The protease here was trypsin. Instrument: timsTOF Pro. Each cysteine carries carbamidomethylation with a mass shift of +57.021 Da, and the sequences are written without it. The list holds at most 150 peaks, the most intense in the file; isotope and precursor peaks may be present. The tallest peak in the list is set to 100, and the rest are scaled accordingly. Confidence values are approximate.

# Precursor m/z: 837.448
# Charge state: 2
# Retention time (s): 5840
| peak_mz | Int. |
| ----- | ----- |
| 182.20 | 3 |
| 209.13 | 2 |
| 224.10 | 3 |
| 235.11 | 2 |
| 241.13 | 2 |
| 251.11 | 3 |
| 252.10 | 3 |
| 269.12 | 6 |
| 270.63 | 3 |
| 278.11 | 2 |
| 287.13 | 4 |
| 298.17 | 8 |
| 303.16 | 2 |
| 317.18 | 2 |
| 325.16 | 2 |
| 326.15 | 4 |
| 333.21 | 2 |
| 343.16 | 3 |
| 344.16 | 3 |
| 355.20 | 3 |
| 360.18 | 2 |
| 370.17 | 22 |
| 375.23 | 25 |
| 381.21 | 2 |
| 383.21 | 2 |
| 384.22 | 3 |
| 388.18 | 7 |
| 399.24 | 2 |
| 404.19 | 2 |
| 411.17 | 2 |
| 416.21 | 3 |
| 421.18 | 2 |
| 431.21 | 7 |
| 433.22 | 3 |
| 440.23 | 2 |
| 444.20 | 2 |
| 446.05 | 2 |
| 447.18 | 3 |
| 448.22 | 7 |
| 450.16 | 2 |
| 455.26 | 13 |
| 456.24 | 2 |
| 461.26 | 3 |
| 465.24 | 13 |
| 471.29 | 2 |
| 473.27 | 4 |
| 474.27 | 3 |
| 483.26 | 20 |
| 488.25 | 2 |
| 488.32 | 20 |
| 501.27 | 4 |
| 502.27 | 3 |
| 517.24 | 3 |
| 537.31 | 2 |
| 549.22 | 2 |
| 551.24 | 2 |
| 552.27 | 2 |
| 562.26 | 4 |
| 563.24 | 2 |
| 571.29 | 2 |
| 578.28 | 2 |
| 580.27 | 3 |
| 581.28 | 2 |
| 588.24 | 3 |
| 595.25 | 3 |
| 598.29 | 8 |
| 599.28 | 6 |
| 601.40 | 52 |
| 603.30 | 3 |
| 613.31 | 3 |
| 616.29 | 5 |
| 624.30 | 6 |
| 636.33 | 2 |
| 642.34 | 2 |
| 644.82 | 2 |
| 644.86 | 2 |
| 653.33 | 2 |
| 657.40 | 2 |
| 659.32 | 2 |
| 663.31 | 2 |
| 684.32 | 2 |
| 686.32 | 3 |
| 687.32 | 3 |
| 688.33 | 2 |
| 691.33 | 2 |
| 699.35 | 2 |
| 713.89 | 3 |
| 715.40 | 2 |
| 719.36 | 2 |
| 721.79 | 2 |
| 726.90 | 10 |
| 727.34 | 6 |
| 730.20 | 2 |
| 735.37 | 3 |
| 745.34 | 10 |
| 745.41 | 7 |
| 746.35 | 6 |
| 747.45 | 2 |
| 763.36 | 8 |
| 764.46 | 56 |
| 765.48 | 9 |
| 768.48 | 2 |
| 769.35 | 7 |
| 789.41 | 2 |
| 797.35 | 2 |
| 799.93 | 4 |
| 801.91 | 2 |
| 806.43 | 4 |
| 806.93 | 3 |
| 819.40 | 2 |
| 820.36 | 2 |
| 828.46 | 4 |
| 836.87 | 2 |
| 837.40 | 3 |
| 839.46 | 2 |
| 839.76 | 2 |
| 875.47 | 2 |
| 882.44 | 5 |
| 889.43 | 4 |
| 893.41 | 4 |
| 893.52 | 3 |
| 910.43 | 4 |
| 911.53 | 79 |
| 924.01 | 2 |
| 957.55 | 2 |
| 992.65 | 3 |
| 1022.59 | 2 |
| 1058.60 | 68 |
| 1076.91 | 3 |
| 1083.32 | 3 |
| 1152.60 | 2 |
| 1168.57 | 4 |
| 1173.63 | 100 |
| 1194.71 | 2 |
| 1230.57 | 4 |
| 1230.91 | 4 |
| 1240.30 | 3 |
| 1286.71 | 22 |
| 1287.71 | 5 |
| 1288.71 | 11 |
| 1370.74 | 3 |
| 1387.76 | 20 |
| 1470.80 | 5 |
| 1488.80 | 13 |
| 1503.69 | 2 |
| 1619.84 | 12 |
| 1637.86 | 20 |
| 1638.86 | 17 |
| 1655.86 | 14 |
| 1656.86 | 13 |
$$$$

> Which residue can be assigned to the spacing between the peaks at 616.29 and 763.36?
Delta = 147.07; match: phenylalanine (F) (residue mass 147.07).

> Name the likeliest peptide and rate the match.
{"GQTTLDFFYLIISR": "99%"}

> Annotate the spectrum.
  269.12 b3-H2O
  287.13 b3
  360.18 a4
  370.17 b4-H2O
  375.23 y3
  388.18 b4
  471.29 y4-NH3
  473.27 a5
  483.26 b5-H2O
  488.32 y4
  501.27 b5
  537.31 internal FYLI
  571.29 internal FFYL
  598.29 b6-H2O
  601.40 y5
  616.29 b6
  745.34 b7-H2O
  746.35 b7-H2O+i
  763.36 b7
  764.46 y6
  799.93 y13-H2O(2+)
  893.41 b8-NH3
  893.52 y7-H2O
  910.43 b8
  911.53 y7
  1058.60 y8
  1168.57 b10-H2O
  1173.63 y9
  1286.71 y10
  1287.71 y10+i
  1370.74 y11-NH3
  1387.76 y11
  1470.80 y12-H2O
  1488.80 y12